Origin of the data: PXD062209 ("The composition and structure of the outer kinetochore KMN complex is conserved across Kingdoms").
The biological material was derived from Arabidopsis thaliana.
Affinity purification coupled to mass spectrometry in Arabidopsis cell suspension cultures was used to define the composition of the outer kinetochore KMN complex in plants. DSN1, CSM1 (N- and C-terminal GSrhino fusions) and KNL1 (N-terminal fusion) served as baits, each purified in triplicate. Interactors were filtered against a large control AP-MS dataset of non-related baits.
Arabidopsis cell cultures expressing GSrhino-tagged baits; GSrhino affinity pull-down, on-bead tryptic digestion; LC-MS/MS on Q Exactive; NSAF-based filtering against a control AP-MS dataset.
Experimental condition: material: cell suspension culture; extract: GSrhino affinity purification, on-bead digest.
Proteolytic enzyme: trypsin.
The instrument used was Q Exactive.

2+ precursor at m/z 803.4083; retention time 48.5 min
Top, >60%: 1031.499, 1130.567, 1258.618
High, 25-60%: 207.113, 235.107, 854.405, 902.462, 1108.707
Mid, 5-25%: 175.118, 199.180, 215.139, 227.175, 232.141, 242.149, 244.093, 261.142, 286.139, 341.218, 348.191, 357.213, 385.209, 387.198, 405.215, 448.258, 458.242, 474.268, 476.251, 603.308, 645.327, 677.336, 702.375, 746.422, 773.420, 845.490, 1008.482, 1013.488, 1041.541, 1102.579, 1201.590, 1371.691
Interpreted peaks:
175.118: y1
232.141: y2
474.268: y4
603.308: y5
702.375: y6
773.420: y7
902.462: y8
1031.499: y9
1130.567: y10
1201.590: y11
1258.618: y12
1371.691: y13
235.107: b2
348.191: b3
405.215: b4
476.251: b5
1013.488: y9-H2O
387.198: b4-H2O
458.242: b5-H2O
207.113: a2
448.258: a5
242.149: internal LGA
341.218: internal LGAV
Likeliest peptide: SFLGAVEEAVEEIGR (prob. 0.99)
Matched intensity: 70%
Cleavages seen: 12 of 14
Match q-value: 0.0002